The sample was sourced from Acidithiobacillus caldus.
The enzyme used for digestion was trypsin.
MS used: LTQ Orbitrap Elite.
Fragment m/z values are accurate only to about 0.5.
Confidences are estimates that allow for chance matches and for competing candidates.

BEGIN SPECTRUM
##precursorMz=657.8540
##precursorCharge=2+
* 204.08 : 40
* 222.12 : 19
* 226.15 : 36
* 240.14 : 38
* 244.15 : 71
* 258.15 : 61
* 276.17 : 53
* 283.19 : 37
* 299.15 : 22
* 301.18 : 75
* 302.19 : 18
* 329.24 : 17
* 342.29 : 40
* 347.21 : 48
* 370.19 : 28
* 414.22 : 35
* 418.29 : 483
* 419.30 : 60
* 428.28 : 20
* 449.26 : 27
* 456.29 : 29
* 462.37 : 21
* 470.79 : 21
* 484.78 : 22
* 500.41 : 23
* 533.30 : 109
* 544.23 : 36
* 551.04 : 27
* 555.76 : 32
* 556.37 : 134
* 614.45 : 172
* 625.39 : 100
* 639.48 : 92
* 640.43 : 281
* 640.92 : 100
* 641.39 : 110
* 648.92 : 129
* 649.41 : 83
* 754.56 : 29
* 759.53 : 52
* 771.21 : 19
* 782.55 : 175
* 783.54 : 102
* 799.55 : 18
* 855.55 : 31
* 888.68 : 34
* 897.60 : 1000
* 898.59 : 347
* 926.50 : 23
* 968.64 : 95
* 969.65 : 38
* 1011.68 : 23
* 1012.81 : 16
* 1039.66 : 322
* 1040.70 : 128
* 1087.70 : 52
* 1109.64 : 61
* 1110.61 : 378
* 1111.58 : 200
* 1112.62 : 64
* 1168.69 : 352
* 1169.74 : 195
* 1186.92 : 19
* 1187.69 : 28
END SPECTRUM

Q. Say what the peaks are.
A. 276.17 = y2, 347.21 = y3, 418.29 = y4, 533.30 = y5, 759.53 = y7, 888.68 = y8, 1087.70 = y10, 299.15 = b3, 556.37 = b5, 782.55 = b7, 897.60 = b8, 968.64 = b9, 1039.66 = b10, 1168.69 = b11, 258.15 = y2-H2O, 329.24 = y3-H2O, 754.56 = a7, 1011.68 = a10, 648.92 = p-H2O^2, 419.30 = y4 isotope, 783.54 = b7 isotope, 898.59 = b8 isotope, 969.65 = b9 isotope, 1040.70 = b10 isotope, 1169.74 = b11 isotope

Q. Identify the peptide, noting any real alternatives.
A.
1. ARAQELLDAAEK, probability 99%

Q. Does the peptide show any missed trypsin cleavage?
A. Yes: after R2 (1 in all).

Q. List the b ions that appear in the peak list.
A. b3, b5, b7, b8, b9, b10 and b11.

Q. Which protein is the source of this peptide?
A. Peptidylprolyl isomerase (BAE27_06520, A0A1E7YNF6), residues 384 to 395 (not unique: other genes encoding it, 1).